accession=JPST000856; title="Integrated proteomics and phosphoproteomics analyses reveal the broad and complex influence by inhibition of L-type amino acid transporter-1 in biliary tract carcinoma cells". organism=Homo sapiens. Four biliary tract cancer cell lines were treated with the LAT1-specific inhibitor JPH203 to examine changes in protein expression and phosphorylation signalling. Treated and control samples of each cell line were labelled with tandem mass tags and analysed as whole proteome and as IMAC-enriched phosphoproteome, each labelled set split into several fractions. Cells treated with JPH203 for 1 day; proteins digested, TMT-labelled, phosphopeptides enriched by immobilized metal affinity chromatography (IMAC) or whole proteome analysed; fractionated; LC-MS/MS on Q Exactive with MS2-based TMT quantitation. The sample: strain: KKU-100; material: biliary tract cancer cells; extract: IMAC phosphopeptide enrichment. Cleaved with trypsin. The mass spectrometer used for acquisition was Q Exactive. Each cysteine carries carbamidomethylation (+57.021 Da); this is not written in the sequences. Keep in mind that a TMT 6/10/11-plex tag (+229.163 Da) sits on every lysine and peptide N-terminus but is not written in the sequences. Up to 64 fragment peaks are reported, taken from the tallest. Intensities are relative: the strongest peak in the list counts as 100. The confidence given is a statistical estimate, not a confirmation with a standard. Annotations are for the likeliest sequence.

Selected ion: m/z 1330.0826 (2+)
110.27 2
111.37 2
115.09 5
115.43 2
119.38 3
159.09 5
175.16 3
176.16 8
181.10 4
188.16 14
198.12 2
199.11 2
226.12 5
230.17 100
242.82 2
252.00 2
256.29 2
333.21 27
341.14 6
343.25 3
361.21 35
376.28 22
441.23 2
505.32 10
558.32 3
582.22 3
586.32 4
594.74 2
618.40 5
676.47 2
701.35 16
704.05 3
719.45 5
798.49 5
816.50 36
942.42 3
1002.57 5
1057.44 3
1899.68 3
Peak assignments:
* 376.28 = y1
* 505.32 = y2
* 618.40 = y3
* 719.45 = y4
* 816.50 = y5
* 1002.57 = y6
* 361.21 = b1
* 586.32 = b3
* 701.35 = b4
* 798.49 = y5-H2O
* 942.42 = b7-H3PO4
* 1057.44 = b8-H3PO4
* 333.21 = a1
* 558.32 = a3
* 181.10 = int(PT-H2O)
* 198.12 = int(PQ-CO)
* 199.11 = int(PT)
* 226.12 = int(PQ)
* 341.14 = int(PQD)
* 441.23 = int(PTLE)
* 159.09 = imm W
* 230.17 = tag ion
Proposed sequence: MPQDGS(ph)DDEDEEWPTLEK (confident, 99%)
Formula: C104[13C]8H170N23[15N]2O45PS | Calculated mass: 2658.1450 Da | Intensity explained: 83% | Backbone bonds with an ion: 9 of 17 | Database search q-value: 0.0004 | Organism: Homo sapiens | Precursor neutral mass: 2658.151 Da